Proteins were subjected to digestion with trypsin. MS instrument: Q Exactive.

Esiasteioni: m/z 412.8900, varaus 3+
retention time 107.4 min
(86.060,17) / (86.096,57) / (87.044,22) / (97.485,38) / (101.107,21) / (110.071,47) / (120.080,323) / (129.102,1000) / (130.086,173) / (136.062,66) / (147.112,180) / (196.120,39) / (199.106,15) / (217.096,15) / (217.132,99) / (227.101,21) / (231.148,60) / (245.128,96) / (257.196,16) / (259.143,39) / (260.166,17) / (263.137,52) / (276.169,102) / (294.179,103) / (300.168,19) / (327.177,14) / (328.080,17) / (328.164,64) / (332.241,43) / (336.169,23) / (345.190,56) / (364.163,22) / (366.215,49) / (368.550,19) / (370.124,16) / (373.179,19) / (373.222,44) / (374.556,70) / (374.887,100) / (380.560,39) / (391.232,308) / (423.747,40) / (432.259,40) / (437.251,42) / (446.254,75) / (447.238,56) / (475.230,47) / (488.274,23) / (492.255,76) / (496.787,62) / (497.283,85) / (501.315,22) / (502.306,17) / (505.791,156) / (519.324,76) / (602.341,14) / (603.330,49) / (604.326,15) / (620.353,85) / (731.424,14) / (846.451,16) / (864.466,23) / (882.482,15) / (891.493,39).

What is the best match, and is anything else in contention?
KFS(ph)FKKPFK
Match probability: 99%

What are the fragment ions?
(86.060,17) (none) / (86.096,57) (none) / (87.044,22) (none) / (97.485,38) (none) / (101.107,21) (a1) / (110.071,47) (none) / (120.080,323) (Imm-F) / (129.102,1000) (y1-H2O) / (130.086,173) (y1-NH3) / (136.062,66) (none) / (147.112,180) (y1) / (196.120,39) (y3++) / (199.106,15) (none) / (217.096,15) (none) / (217.132,99) (internal-PF-CO) / (227.101,21) (none) / (231.148,60) (none) / (245.128,96) (internal-PF) / (257.196,16) (internal-KK) / (259.143,39) (b2-NH3) / (260.166,17) (y4++) / (263.137,52) (none) / (276.169,102) (b2) / (294.179,103) (y2) / (300.168,19) (none) / (327.177,14) (none) / (328.080,17) (none) / (328.164,64) (none) / (332.241,43) (none) / (336.169,23) (none) / (345.190,56) (b3-H3PO4) / (364.163,22) (none) / (366.215,49) (none) / (368.550,19) (none) / (370.124,16) (none) / (373.179,19) (none) / (373.222,44) (y3-H2O) / (374.556,70) (none) / (374.887,100) (none) / (380.560,39) (none) / (391.232,308) (y3) / (423.747,40) (none) / (432.259,40) (y7-H3PO4++) / (437.251,42) (none) / (446.254,75) (none) / (447.238,56) (none) / (475.230,47) (none) / (488.274,23) (none) / (492.255,76) (b4-H3PO4) / (496.787,62) (b8-H3PO4++) / (497.283,85) (none) / (501.315,22) (y4-H2O) / (502.306,17) (none) / (505.791,156) (y8-H3PO4++) / (519.324,76) (y4) / (602.341,14) (none) / (603.330,49) (none) / (604.326,15) (none) / (620.353,85) (b5-H3PO4) / (731.424,14) (none) / (846.451,16) (none) / (864.466,23) (none) / (882.482,15) (none) / (891.493,39) (none).

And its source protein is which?
MARCKS-related protein (Marcksl1, Q9EPH2, Rattus norvegicus), residues 91 to 99 (shared; other genes: 2).

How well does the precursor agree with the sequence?
The expected m/z is 412.8895, making the error +1.1 ppm.

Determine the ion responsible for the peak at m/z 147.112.
Identity of m/z 147.112: y1 - the last residue (K), charge 1+.

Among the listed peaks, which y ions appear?
y1, y2, y3 and y4.